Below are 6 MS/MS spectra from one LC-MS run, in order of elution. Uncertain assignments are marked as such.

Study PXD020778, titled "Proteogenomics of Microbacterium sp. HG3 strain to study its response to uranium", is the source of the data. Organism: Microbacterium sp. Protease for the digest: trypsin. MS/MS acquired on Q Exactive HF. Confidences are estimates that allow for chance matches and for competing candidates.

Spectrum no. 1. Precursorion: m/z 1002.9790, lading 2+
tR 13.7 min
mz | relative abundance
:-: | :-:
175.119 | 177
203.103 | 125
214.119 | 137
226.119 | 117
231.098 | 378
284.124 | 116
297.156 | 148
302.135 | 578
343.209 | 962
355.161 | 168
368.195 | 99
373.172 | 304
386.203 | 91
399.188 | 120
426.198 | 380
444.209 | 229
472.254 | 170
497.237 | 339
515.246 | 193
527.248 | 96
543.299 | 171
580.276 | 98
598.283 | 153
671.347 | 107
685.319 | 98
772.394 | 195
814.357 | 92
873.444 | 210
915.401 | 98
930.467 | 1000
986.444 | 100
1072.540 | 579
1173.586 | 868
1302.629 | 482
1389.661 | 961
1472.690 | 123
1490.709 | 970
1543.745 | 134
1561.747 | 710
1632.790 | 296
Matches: {"TEAAAATSETAAGTTQAEPAR": "99%"}
Intensity explained: 92%
Source protein: Small ribosomal subunit protein uS5 (rpsE, A0A4Y4B1K9)
Position in protein: 10-30
Order not shown by the fragments: T1-E2, Q16-A17, P19-A20
Identified fragments: y9 930.467 | y15 1490.709 | y3 343.209 | y14 1389.661 | y12 1173.586 | y16 1561.747 | y11 1072.540 | b3 302.135 | y13 1302.629 | b5-H2O 426.198 | b2 231.098 | b6-H2O 497.237 | b4 373.172 | y17 1632.790 | b5 444.209 | y8 873.444 | y7 772.394 | b6 515.246 | y1 175.119 | y4 472.254 | b4-H2O 355.161 | b7-H2O 598.283 | internal AAA 214.119 | y16-H2O 1543.745 | a2 203.103 | y15-H2O 1472.690 | b3-H2O 284.124 | y6 671.347 | b11-H2O 986.444 | b10-H2O 915.401 | b8-H2O 685.319 | b9-H2O 814.357

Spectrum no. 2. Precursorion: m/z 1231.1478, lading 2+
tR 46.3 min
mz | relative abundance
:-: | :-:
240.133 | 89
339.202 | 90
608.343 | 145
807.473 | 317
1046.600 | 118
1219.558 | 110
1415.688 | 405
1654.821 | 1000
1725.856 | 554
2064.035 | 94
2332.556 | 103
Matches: {"KAPTPAAVAPAAPVPAASSTSAEWGR": "60%", "other": "40%"}
Identified fragments: y17 1654.821 | y18 1725.856 | y14 1415.688 | b9 807.473 | b12 1046.600 | y22 2064.035 | internal PAAV 339.202 | internal PAA 240.133

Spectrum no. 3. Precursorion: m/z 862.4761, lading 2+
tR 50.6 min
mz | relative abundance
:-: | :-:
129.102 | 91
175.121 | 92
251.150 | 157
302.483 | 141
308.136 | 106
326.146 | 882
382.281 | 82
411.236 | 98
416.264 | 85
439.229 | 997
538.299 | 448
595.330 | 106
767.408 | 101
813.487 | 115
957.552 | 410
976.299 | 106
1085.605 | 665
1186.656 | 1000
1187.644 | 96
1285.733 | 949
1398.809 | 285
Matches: {"STHLVTGAGSGIGAVLAGR": "90%"}
Intensity explained: 91%
Order not shown by the fragments: S1-H3, G7-A8, G9-S10, G11-V15, L16-G18
Identified fragments: y14 1186.656 | b4 439.229 | y15 1285.733 | b3 326.146 | y13 1085.605 | b5 538.299 | y11 957.552 | y16 1398.809 | internal HL 251.150 | y9 813.487 | b3-H2O 308.136 | b8 767.408 | a4 411.236 | y1 175.121 | y4 416.264

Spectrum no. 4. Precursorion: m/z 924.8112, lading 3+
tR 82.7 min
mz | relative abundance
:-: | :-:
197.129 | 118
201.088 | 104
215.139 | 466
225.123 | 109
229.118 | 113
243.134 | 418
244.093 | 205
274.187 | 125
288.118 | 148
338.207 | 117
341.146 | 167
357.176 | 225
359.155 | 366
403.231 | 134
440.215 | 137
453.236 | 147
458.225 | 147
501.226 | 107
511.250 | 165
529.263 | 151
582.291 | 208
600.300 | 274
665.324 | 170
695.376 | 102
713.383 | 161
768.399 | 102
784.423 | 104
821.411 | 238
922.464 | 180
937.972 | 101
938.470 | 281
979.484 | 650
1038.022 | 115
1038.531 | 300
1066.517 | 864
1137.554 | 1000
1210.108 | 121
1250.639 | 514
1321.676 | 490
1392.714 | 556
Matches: {"ELLDQVSLPQDLATRYPSELSGGQR": "60%", "other": "40%"}
Identified fragments: a2 215.139 | b2 243.134 | y6-NH3 600.300 | b4-H2O 453.236 | b3-H2O 338.207 | y19++ 1038.022 | b2-H2O 225.123 | y17++ 937.972
Probable co-eluting peptide: SAEAVAALASGTGVFDEVR, 2+, precursor 925.47. Ions: y2 274.187 | b3 288.118 | b4 359.155 | y3 403.231 | b5 458.225 | b6 529.263 | y5 665.324 | b8 713.383 | b9 784.423 | y7 821.411 | y8 922.464 | y9 979.484 | y10 1066.517 | y11 1137.554 | y12 1250.639 | y13 1321.676 | y14 1392.714

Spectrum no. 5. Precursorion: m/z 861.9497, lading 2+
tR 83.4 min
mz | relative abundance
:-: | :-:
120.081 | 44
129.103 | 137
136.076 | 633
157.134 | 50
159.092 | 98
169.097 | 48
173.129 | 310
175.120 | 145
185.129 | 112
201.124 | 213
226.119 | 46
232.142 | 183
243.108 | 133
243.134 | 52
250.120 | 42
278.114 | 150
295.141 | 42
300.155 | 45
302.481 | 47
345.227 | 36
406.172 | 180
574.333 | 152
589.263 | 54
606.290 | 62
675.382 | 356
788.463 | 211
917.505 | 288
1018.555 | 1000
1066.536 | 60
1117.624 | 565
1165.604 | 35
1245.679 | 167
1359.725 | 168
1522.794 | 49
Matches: {"SIYNQVTEITTQLGR": "90%"}
Intensity explained: 87%
Source protein: Chromosomal replication initiator protein DnaA (dnaA, A0ACD4B6B5)
Position in protein: 448-462
Order not shown by the fragments: S1-I2, T11-Q12
Identified fragments: y9 1018.555 | Y immonium 136.076 | y10 1117.624 | y6 675.382 | a2 173.129 | y8 917.505 | b2 201.124 | y7 788.463 | y2 232.142 | internal YNQ 406.172 | y12 1359.725 | y11 1245.679 | y5 574.333 | internal YN 278.114 | y1 175.120 | internal NQ 243.108 | b5 606.290 | b5-NH3 589.263 | internal EI 243.134 | y13 1522.794 | internal YN-CO 250.120 | y3 345.227

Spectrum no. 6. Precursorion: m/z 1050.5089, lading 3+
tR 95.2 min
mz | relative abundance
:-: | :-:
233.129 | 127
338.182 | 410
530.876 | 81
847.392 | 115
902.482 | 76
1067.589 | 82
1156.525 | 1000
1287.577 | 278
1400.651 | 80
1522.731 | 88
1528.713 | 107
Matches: {"SIADGEFPKWDLYVQIMPYDEAKDYR": "60%", "other": "40%"}
Identified fragments: y9 1156.525 | y2 338.182 | y10 1287.577 | y12 1528.713 | b13 1522.731 | y11 1400.651